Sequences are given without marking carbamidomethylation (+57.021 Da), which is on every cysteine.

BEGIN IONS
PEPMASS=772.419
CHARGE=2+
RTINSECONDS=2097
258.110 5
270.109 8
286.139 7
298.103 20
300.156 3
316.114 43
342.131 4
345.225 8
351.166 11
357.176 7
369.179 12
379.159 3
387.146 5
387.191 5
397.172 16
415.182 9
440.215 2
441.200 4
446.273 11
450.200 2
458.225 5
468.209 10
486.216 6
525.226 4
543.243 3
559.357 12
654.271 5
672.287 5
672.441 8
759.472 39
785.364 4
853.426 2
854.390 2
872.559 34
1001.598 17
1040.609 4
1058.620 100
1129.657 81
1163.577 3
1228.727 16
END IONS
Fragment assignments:
* 345.23 = y3
* 446.27 = y4
* 559.36 = y5
* 672.44 = y6
* 759.47 = y7
* 872.56 = y8
* 1001.60 = y9
* 1058.62 = y10
* 1129.66 = y11
* 1228.73 = y12
* 316.11 = b3
* 415.18 = b4
* 486.22 = b5
* 543.24 = b6
* 672.29 = b7
* 785.36 = b8
* 1040.61 = y10-H2O
* 298.10 = b3-H2O
* 397.17 = b4-H2O
* 468.21 = b5-H2O
* 525.23 = b6-H2O
* 654.27 = b7-H2O
* 854.39 = b9-H2O
* 387.19 = a4
* 458.23 = a5
* 258.11 = AGE internal
* 286.14 = GEV internal
* 300.16 = EVA internal
* 357.18 = GEVA internal
Best candidate: EGEVAGEISLLTGLR 99%
Mods: none
Monoisotopic mass: 1542.8253 Da
Intensity explained: 90%
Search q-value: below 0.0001
Residues the ladder does not order: E1-E3, G13-R15

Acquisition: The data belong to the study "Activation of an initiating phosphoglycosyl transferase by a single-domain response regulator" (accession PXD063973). Sample origin: Myxococcus xanthus DK 1622. Recorded for this sample: strain: DK1622 background; material: cells. Peptides were produced with trypsin as the protease. These are HCD spectra acquired on Orbitrap Exploris 480.